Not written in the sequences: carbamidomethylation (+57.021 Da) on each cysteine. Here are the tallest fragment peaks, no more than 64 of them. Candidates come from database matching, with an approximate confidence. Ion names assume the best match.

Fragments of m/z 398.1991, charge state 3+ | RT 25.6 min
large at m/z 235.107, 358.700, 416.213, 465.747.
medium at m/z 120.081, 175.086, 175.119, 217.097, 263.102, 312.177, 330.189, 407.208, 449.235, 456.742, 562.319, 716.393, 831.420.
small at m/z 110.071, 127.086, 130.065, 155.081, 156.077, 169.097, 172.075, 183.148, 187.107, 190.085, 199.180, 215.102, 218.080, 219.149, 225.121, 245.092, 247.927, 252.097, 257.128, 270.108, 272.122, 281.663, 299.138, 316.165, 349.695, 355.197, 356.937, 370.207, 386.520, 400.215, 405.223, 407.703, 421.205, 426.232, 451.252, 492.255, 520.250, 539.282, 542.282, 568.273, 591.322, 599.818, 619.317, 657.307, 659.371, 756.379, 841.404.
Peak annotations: 175.119 y1 +R | 312.177 y2 +H | 449.235 y3 +H | 225.121 y3^2+ | 562.319 y4 +I | 281.663 y4^2+ | 659.371 y5 +P | 330.189 y5^2+ | 716.393 y6 +G | 358.700 y6^2+ | 831.420 y7 +D | 416.213 y7^2+ | 465.747 y8^2+ +V | 539.282 y9^2+ +F | 263.102 b2 +DF | 407.208 y7-H2O^2+ | 407.703 y7-NH3^2+ | 456.742 y8-H2O^2+ | 245.092 b2-H2O | 235.107 a2 | 127.086 internal GP-CO | 155.081 internal GP | 187.107 internal VD-CO | 215.102 internal VD | 270.108 internal DGP | 272.122 internal VDG | 405.223 internal GPIH | 110.071 imm(H) | 120.081 imm(F)
Sequence: DFVDGPIHHR
Match probability: 99%
Monoisotopic mass: 1191.5785 Da | Backbone bonds with an ion: 9 of 9 | Order taken from the database: none

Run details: Recorded for this sample: run type: standard. Fragmentation type: HCD. No biological sample was used; the peptides were synthesised.